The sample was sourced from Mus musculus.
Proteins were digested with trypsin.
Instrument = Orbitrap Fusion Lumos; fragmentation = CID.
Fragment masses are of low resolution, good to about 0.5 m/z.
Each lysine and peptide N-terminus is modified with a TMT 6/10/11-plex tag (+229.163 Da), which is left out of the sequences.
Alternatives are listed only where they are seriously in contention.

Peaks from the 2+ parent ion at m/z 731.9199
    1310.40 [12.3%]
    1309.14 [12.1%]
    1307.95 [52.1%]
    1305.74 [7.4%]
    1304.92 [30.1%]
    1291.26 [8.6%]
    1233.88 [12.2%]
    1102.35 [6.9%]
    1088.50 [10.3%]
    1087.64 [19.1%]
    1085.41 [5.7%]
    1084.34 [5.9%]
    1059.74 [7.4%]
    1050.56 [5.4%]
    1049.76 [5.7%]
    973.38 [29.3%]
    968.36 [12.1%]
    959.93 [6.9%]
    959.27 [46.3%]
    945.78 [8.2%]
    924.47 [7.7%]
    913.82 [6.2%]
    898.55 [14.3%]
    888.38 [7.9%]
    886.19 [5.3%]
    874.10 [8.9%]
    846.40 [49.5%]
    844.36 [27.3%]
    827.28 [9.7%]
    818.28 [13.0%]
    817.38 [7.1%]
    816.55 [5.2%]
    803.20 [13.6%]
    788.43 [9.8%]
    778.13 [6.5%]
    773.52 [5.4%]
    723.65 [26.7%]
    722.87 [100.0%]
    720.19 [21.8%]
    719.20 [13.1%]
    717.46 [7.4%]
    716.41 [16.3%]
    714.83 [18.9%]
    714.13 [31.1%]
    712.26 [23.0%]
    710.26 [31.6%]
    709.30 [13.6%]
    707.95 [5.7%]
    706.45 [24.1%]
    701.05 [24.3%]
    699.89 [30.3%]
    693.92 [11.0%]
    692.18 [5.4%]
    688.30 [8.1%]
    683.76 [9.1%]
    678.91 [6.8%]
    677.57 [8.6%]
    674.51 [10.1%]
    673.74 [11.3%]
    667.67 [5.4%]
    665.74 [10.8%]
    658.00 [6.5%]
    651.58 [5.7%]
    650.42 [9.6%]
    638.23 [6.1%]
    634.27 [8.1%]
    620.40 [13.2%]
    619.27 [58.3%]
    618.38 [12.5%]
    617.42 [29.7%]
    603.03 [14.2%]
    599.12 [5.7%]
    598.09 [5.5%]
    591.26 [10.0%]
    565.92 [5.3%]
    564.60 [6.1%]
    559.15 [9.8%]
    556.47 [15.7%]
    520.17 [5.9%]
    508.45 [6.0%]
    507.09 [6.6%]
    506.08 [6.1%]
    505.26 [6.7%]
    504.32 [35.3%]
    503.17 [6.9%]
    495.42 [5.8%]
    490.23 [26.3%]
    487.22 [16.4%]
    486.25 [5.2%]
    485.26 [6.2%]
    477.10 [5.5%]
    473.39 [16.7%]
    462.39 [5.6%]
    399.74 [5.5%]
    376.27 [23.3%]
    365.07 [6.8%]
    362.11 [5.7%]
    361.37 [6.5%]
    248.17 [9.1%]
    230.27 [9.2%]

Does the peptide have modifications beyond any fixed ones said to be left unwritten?
None.

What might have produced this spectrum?
MEENIIQK - 95%

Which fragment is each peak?
376.27 y1
462.39 a2
487.22 y6(2+) or y2-NH3
490.23 b2
504.32 y2
505.26 y2+i
591.26 a3
617.42 y3
618.38 y3+i
619.27 b3
620.40 b3+i
722.87 p-H2O(2+)
846.40 b5
1087.64 b7
1088.50 b7+i

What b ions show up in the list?
b2, b3, b5 and b7.